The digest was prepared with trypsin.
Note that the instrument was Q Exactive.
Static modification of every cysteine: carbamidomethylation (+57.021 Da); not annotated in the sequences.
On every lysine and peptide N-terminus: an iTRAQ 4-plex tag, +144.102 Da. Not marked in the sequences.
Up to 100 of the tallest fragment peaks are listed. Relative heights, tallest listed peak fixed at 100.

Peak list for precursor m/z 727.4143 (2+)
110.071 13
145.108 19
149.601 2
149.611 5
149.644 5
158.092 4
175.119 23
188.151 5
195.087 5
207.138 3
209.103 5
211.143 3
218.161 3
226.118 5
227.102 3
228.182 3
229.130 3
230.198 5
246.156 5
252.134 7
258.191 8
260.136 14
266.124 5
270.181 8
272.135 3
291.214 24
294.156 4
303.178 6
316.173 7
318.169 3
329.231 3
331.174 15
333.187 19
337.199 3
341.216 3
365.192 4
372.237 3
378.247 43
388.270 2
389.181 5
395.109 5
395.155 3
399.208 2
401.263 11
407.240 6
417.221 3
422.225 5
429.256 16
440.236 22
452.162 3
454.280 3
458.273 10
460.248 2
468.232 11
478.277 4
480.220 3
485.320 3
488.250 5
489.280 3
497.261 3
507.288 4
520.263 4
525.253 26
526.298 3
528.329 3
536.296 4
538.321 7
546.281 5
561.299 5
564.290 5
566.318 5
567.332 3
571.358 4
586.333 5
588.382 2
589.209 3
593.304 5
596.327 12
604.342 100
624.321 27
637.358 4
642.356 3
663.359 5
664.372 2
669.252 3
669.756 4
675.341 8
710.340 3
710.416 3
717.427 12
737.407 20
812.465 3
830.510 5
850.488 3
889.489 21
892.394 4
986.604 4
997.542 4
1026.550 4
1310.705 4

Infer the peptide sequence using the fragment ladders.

From precursor m/z 727.4143 and charge 2+, the neutral mass comes to 1452.814 Da.

y-ion ladder, read starting at the C-terminus, from H2O plus a proton (19.018):
y1 291.214: +272.196 = K(+144.10)
y2 378.247: +87.033 = S
y3 507.288: +129.041 = E
y4 604.342: +97.054 = P
y5 717.427: +113.085 = L/I
y6 830.510: +113.083 = L/I
y 986.604: +156.094 = perhaps R, or G + V (order unknown)
Taking the last y ion from MH+ leaves 467.22 = an unresolved gap

Start at 1.007 (a proton) and follow the b series from the N-terminus:
b1 260.136: +259.129 = D with the terminal +144.10
b2 331.174: +71.038 = A
b3 468.232: +137.058 = H
b4 525.253: +57.021 = G
b5 624.321: +99.068 = V
b6 737.407: +113.086 = L/I
b7 850.488: +113.081 = L/I

So the match is DAHGVLIPESK, and its mass works out to 1452.818 Da. These steps cannot tell L from I.

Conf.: secure
Fragment ions: 110.071 [H immonium], 145.108 [whole tag], 195.087 [int HG], 209.103 [int AH], 211.143 [int IP], 227.102 [int PE], 260.136 [b1], 266.124 [int AHG], 270.181 [int GVL], 291.214 [y1], 294.156 [int HGV], 303.178 [a2], 331.174 [b2], 365.192 [int AHGV], 378.247 [y2], 407.240 [int HGVL], 440.236 [a3], 468.232 [b3], 489.280 [y3-H2O], 497.261 [a4], 507.288 [y3], 525.253 [b4], 586.333 [y4-H2O], 596.327 [a5], 604.342 [y4], 624.321 [b5], 717.427 [y5], 737.407 [b6], 830.510 [y6], 850.488 [b7], 986.604 [y8]